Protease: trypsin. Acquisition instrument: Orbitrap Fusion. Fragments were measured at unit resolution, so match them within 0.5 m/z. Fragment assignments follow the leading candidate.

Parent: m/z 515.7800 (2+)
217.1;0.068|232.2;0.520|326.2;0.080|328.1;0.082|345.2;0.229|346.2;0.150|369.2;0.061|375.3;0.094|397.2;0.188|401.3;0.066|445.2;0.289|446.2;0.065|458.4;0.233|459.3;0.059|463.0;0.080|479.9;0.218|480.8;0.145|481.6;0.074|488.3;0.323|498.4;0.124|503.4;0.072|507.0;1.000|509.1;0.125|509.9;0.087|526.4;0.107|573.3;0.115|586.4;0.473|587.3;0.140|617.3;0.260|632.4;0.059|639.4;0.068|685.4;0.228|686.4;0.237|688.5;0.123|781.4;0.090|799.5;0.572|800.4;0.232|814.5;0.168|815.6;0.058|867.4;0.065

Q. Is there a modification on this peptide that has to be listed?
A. No, nothing to report.

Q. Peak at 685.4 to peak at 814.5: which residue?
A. Gap: 129.1 | Match: glutamate (E) | Residue mass: 129.0

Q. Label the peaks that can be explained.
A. 217.1 b2, 232.2 y2, 328.1 b3-H2O, 345.2 y3, 346.2 b3, 445.2 b4, 446.2 b4 M+1, 458.4 y4, 459.3 y4 M+1, 507.0 prec-H2O++, 573.3 b5, 586.4 y5, 587.3 y5 M+1, 685.4 y6, 686.4 b6, 781.4 b7-H2O, 799.5 b7, 800.4 b7 M+1, 814.5 y7, 815.6 y7 M+1

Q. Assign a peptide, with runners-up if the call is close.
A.
#1 DTEVQILGR 99%

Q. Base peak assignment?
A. What appears at m/z 507.0 is prec-H2O++, namely the whole peptide after loss of water.

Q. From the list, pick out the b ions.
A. b2, b3, b4, b5, b6 and b7.

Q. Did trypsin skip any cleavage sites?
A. Zero.